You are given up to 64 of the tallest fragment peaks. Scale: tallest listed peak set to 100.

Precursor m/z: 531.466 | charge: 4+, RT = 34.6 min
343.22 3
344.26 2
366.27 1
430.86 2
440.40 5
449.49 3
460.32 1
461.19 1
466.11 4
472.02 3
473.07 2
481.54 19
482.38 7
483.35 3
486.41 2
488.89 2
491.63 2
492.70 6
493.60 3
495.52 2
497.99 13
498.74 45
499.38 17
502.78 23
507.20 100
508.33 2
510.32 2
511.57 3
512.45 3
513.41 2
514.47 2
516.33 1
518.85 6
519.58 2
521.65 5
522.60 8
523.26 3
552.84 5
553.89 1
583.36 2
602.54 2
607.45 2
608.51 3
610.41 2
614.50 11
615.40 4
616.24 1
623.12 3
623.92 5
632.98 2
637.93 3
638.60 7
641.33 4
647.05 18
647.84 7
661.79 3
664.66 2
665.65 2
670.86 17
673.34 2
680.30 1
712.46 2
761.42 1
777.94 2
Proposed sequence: LANHDEGS(+79.97)DDEEEETPKK
How sure: firm
Molecular formula: C82H128N23O41P
Calculated monoisotopic mass: 2121.8376 Da
Cleavages seen: 2 of 17
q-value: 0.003
Source protein: Coiled-coil and C2 domain-containing protein 1A (Cc2d1a, Q8K1A6)
Residues: 428-445
Ions assigned: 507.20 (parent-H3PO4^4); 518.85 (b10-H3PO4^2); 583.36 (b11-H3PO4^2); 614.50 (y16-H3PO4^3); 647.05 (y16^3); 670.86 (y17^3)

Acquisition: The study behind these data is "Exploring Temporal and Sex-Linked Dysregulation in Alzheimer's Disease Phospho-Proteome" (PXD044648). Sample source (organism): Mus musculus. Cleaved with trypsin. Measured on LTQ Orbitrap Elite (CID). Low-resolution MS/MS; allow 0.5 m/z on fragment masses.